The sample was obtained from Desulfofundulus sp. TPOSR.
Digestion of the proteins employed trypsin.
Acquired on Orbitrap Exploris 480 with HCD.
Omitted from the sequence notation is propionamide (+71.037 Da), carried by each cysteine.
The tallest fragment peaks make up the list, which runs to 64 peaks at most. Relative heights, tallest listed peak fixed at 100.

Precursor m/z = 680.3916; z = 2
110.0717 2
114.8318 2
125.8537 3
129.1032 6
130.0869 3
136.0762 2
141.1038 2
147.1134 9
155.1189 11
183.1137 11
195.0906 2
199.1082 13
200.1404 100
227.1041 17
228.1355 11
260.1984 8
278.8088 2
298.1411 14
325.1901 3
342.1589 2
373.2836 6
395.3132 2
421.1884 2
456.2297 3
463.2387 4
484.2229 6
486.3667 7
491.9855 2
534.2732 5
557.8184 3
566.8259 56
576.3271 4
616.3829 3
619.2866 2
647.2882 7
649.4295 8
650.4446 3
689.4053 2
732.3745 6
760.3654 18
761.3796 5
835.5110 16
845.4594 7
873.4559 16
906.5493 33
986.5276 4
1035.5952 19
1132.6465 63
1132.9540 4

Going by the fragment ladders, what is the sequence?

The 2+ precursor ion, m/z 680.3916, has neutral mass 1358.769 Da.

With water plus a proton (19.018) as the starting point, the y ladder from the C-terminus reads:
y1 147.1134: +128.0956 = K
y2 260.1984: +113.0850 = L/I
y3 373.2836: +113.0852 = L/I
y4 486.3667: +113.0831 = L/I
y5 649.4295: +163.0628 = Y
y6 835.5110: +186.0815 = W
y7 906.5493: +71.0383 = A
y8 1035.5952: +129.0459 = E
y9 1132.6465: +97.0513 = P
Step from the last y ion to MH+: 227.13 = possibly A + R, or L/I + N, or Q + V

From a start of one proton (1.007), the b ions read from the N-terminal end:
b2 228.1355: +227.1282 = possibly A + R, or L/I + N, or Q + V
b3 325.1901: +97.0546 = P

Partial sequence: {227.1282}PEAWYLLLK. Mass does not tell L from I, so L stands for either.

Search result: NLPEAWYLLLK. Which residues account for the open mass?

NL weighs 227.127, for the gap of 227.1282.
Whole peptide: calculated 1358.760 Da, measured 1358.769.

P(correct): 0.99
Assignments: 129.10 [y1-18]; 130.09 [y1-17]; 136.08 [Y immonium]; 147.11 [y1]; 199.11 [internal PE-28]; 200.14 [a2]; 227.10 [internal PE]; 228.14 [b2]; 260.20 [y2]; 298.14 [internal PEA]; 325.19 [b3]; 373.28 [y3]; 421.19 [internal AWY]; 463.24 [internal WYL]; 484.22 [internal PEAW]; 486.37 [y4]; 534.27 [internal AWYL]; 557.82 [y9-18^2]; 566.83 [y9^2]; 647.29 [internal PEAWY]; 649.43 [y5]; 760.37 [internal PEAWYL]; 835.51 [y6]; 906.55 [y7]; 1035.60 [y8]; 1132.65 [y9]